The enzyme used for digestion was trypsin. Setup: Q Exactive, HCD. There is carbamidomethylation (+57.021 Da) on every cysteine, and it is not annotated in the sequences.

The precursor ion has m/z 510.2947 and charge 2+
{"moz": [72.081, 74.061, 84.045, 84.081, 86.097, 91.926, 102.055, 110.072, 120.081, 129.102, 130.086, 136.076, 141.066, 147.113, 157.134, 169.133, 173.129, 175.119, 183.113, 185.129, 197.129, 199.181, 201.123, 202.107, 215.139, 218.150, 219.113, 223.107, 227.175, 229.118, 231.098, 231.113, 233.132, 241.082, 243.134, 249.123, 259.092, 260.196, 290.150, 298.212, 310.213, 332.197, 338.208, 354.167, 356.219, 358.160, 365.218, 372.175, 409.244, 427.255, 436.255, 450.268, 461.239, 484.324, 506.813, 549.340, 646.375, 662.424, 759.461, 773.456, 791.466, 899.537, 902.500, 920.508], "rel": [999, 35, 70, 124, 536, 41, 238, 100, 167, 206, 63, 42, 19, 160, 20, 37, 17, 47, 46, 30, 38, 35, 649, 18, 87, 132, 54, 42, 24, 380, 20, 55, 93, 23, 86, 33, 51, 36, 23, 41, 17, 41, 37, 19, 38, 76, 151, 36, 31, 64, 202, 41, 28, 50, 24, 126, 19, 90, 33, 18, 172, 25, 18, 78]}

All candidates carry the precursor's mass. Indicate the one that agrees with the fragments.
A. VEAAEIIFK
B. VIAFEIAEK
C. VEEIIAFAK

Option C, VEEIIAFAK. The number of matched b and y ions is 4 for A, 2 for B and 10 for C.

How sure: 0.99
Fragment matches: y1 (147.113), y2 (218.150), y3 (365.218), y4 (436.255), y5 (549.340), y6 (662.424), y7 (791.466), y8 (920.508), b2 (229.118), b3 (358.160), y1-H2O (129.102), y1-NH3 (130.086), y7-H2O (773.456), y8-H2O (902.500), a2 (201.123), int IA-CO (157.134), int IA (185.129), int II-CO (199.181), int EI-CO (215.139), int AF (219.113), int II (227.175), int EE-CO (231.098), int EE-H2O (241.082), int EI (243.134), int EE (259.092), int AFA (290.150), int IIA (298.212), int IAF (332.197), int EII-H2O (338.208), int EEI-H2O (354.167), int EII (356.219), int EEI (372.175), int EIIA (427.255), Imm-V (72.081), Imm-E-H2O (84.045), Imm-K-NH3 (84.081), Imm-L/I (86.097), Imm-E (102.055), Imm-F (120.081)